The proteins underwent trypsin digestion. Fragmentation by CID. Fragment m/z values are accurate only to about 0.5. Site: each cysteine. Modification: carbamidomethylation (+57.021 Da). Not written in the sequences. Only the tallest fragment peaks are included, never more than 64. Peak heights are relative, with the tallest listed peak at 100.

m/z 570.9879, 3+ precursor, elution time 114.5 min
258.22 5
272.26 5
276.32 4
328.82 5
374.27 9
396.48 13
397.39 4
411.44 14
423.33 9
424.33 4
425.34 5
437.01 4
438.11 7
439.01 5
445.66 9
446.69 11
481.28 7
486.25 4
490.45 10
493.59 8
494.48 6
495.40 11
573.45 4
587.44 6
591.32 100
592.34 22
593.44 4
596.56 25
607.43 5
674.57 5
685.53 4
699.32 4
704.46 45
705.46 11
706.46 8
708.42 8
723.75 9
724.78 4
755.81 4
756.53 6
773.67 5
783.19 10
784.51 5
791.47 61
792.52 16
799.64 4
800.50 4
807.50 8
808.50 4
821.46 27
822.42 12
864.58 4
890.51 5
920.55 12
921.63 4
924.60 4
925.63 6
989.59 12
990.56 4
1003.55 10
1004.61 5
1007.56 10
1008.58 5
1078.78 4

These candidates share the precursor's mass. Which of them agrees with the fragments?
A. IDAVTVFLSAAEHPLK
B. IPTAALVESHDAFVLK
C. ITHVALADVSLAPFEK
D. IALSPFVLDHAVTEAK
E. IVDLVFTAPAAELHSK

C

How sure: 0.99
Interpreted peaks: y2-H2O = 258.22, y2 = 276.32, y7 2+ = 396.48, b8 2+ = 411.44, y3 or a4 = 423.33, y8 2+ = 445.66, b10-H2O 2+ = 495.40, y5 = 591.32, y5 isotope = 592.34, b12 2+ = 596.56, a6 = 607.43, y6 = 704.46, y6 isotope = 705.46, b15 2+ = 783.19, y7 = 791.47, y7 isotope = 792.52, y15 2+ = 799.64, b8 = 821.46, b8 isotope = 822.42, y8 = 890.51, b9 = 920.55, b9 isotope = 921.63, b10-H2O = 989.59, b10-H2O isotope = 990.56, b10 = 1007.56, b10 isotope = 1008.58